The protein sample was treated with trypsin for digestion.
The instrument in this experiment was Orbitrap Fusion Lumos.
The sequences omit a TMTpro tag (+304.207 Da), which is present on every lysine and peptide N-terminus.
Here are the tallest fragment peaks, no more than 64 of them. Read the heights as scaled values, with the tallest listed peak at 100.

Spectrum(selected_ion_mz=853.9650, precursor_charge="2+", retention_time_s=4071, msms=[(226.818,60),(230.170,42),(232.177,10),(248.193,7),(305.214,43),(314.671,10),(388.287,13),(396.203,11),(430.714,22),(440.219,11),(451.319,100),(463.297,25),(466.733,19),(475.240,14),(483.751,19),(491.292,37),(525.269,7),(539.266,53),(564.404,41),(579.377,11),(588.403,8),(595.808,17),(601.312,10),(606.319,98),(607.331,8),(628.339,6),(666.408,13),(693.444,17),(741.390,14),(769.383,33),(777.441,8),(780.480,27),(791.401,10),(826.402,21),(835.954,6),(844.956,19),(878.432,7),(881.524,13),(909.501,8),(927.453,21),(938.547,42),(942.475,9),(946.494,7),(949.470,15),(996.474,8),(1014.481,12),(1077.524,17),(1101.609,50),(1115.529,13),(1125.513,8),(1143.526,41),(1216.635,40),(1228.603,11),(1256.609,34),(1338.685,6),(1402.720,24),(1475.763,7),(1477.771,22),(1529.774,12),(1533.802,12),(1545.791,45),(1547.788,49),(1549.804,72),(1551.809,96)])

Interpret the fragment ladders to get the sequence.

Neutral mass 1705.915 Da (precursor m/z 853.9650, 2+).

y-ion ladder, read starting at the C-terminus, from H2O plus a proton (19.018):
y1 451.319: +432.301 = K(+304.21)
y2 564.404: +113.085 = L/I
y3 693.444: +129.040 = E
y4 780.480: +87.036 = S
y5 881.524: +101.044 = T
y6 938.547: +57.023 = G
y7 1101.609: +163.062 = Y
y8 1216.635: +115.026 = D
Taking the last y ion from MH+ leaves 490.29 = W with the terminal +304.21

b series (read from the N-terminus; start 1.007, a proton):
b1 491.292: +490.285 = W with the terminal +304.21
b2 606.319: +115.027 = D
b3 769.383: +163.064 = Y
b4 826.402: +57.019 = G
b5 927.453: +101.051 = T
b6 1014.481: +87.028 = S
b7 1143.526: +129.045 = E
b8 1256.609: +113.083 = L/I
From the last b ion to the whole peptide (MH+ - H2O): 432.30 = K(+304.21)

Matched peptide: WDYGTSELK. Calculated mass: 1705.917 Da. The steps do not tell L from I, so the letters chosen there are not shown by the ladders.

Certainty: very high, 99%
Assignments: 305.214 cleaved tag, 451.319 y1, 463.297 a1, 491.292 b1, 564.404 y2, 606.319 b2, 693.444 y3, 741.390 a3, 769.383 b3, 780.480 y4, 826.402 b4, 844.956 prec-18^2, 881.524 y5, 927.453 b5, 938.547 y6, 996.474 b6-18, 1014.481 b6, 1101.609 y7, 1115.529 a7, 1125.513 b7-18, 1143.526 b7, 1216.635 y8, 1256.609 b8